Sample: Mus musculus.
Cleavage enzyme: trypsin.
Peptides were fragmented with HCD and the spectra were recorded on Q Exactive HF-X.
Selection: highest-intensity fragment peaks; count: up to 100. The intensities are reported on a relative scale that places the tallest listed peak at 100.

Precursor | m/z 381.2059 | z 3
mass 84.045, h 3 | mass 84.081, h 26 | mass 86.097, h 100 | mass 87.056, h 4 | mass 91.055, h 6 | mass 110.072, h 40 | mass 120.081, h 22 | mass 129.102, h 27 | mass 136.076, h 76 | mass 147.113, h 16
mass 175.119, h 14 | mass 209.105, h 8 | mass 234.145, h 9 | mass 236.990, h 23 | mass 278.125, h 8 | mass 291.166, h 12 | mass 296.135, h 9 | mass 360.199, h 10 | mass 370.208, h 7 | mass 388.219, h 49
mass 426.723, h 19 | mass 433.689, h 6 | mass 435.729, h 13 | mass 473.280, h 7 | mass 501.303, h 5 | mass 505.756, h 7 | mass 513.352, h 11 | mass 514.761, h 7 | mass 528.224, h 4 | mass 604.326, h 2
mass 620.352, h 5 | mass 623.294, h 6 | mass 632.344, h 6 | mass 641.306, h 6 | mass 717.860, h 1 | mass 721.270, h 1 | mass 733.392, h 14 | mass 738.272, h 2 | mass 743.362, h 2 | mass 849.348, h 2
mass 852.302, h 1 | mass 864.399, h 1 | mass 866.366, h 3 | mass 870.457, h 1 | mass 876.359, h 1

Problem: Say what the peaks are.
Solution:
imm K-NH3	84.081
imm L/I	86.097
imm H	110.072
y1-H2O+	129.102
y1+	147.113
internal AH	209.105
y2+	234.145
internal SAH-H2O	278.125
y3+	291.166
internal SAH	296.135
y4-H2O+	370.208
y4+	388.219
y8-H2O++	426.723
y8++	435.729
y5+	501.303
y10-H2O++	505.756
y10++	514.761
b6-H2O+	623.294
y6+	632.344
b6+	641.306
y7+	733.392
y8+	870.457

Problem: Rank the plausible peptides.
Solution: LSAHTMLPGSK
Chance of being right: 99%